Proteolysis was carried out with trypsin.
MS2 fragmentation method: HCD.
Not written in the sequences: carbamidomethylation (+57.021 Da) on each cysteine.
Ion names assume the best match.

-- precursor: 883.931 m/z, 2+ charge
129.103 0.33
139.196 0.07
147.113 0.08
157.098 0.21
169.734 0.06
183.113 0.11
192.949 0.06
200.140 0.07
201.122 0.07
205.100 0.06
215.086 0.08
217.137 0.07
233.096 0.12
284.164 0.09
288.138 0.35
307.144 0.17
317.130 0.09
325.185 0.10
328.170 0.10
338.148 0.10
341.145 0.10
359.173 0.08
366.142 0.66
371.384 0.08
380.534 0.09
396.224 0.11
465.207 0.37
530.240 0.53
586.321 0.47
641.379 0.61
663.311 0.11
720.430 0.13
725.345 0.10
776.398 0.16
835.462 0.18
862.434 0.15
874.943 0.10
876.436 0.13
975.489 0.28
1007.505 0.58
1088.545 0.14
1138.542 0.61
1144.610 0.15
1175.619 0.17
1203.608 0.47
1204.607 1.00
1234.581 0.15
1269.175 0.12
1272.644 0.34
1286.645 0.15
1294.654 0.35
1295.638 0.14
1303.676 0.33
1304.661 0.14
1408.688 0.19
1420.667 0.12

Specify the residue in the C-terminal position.
K (lysine).

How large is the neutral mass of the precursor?
1765.847 Da, the result of (m/z minus 1.00728) times 2.

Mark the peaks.
147.113 (y1), 641.379 (y5), 835.462 (y7), 1007.505 (y9), 1138.542 (y10), 1294.654 (y12), 1408.688 (y13), 157.098 (b1), 288.138 (b2), 359.173 (b3), 530.240 (b5), 129.103 (a1), 317.130 (internal MAN)

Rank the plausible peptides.
[+43.0058]-LMANGVMGDGHPLFHK, 99%

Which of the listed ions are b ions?
b1, b2, b3 and b5.